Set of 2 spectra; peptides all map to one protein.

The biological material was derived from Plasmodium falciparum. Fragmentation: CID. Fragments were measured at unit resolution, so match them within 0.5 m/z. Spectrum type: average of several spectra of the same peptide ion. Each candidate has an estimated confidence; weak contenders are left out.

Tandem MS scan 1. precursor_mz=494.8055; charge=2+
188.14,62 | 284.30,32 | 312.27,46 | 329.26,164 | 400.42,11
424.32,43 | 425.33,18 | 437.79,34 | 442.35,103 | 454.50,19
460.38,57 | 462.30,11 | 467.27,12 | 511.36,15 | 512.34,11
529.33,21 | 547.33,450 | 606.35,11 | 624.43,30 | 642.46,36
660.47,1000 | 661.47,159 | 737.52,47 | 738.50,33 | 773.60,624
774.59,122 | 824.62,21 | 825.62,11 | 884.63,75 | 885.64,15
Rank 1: NTLLSLLSK - 0.99
Interpreted peaks: y6 at 660.47; y7 at 773.60; y5 at 547.33; b3 at 329.26; y6 M+1 at 661.47; y7 M+1 at 774.59; b4 at 442.35; a2 at 188.14; y4 at 460.38; b7-H2O at 737.52; b3-NH3 at 312.27; b4-H2O at 424.32; y8²⁺ at 437.79; b6-H2O at 624.43; b8-H2O at 824.62; b5 at 529.33; b5-H2O at 511.36

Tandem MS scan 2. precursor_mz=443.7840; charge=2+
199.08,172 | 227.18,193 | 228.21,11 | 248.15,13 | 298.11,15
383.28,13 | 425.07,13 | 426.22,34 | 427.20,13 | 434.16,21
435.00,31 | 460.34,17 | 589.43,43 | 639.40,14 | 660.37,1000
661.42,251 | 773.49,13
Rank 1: LIAEVITK - 0.99
Interpreted peaks: y6 at 660.37; y6 M+1 at 661.42; b2 at 227.18; a2 at 199.08; y5 at 589.43; prec-H2O²⁺ at 435.00; b6 at 639.40; y2 at 248.15

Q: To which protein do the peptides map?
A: Aminopeptidase N (M1AAP, O96935).

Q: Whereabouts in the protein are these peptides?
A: NTLLSLLSK (899-907), LIAEVITK (1020-1027).

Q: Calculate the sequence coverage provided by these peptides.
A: Out of 1085 residues, 17; that is 2%.